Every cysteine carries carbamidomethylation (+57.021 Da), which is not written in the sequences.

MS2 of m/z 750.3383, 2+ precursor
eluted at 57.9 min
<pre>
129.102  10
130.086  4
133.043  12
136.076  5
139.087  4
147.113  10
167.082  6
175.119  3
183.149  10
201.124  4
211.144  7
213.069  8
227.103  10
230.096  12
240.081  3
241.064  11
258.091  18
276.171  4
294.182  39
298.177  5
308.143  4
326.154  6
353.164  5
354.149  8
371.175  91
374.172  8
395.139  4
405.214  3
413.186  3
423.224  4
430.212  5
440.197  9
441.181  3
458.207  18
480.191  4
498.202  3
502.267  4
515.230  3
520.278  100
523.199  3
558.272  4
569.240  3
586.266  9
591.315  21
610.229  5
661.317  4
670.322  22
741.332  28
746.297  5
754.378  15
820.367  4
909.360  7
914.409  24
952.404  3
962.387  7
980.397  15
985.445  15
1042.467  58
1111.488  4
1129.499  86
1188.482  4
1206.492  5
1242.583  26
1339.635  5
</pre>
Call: CPLSGACYAPEFK [firm]
PTMs: only the fixed ones
Elemental formula: C66H98N16O20S2
Calculated mass: 1498.6585 Da
Precursor mass error: +2.4 ppm
Matched intensity: 91%
Bonds covered: 12 of 12
Protein: Coatomer subunit alpha (Copa, G3H7Y0)
Species: Cricetulus griseus
Ion assignments: 129.102 (y1-H2O), 130.086 (y1-NH3), 133.043 (a1), 136.076 (Imm-Y), 147.113 (y1), 183.149 (internal PL-CO), 201.124 (internal LS), 211.144 (internal PL), 227.103 (internal PE), 230.096 (a2), 240.081 (b2-H2O), 258.091 (b2), 276.171 (y2-H2O), 294.182 (y2), 298.177 (internal PLS), 353.164 (b3-H2O), 371.175 (b3), 374.172 (internal PEF), 395.139 (internal ACY), 405.214 (y3-H2O), 423.224 (y3), 430.212 (a4), 440.197 (b4-H2O), 458.207 (b4), 502.267 (y4-H2O), 515.230 (b5), 520.278 (y4), 558.272 (a6), 586.266 (b6), 591.315 (y5), 661.317 (y12-H2O 2+), 670.322 (y12 2+), 741.332 (precursor-H2O 2+), 746.297 (b7), 754.378 (y6), 909.360 (b8), 914.409 (y7), 952.404 (a9), 962.387 (b9-H2O), 980.397 (b9), 985.445 (y8), 1042.467 (y9), 1111.488 (y10-H2O), 1129.499 (y10), 1188.482 (b11-H2O), 1206.492 (b11), 1242.583 (y11), 1339.635 (y12)

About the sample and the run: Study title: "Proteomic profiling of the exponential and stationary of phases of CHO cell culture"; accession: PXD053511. The sample was obtained from Cricetulus griseus. Experimental condition: strain: CHO-K1GS (non-antibody producing); material: cell pellet; medium: CD FortiCHO with 4 mM L-glutamine; treatment: cycloheximide before harvest; dose: 100 µg/ml for 5 min; time: 96 h (exponential phase). Digestion protease: trypsin. Instrument = Orbitrap Eclipse; fragmentation = HCD.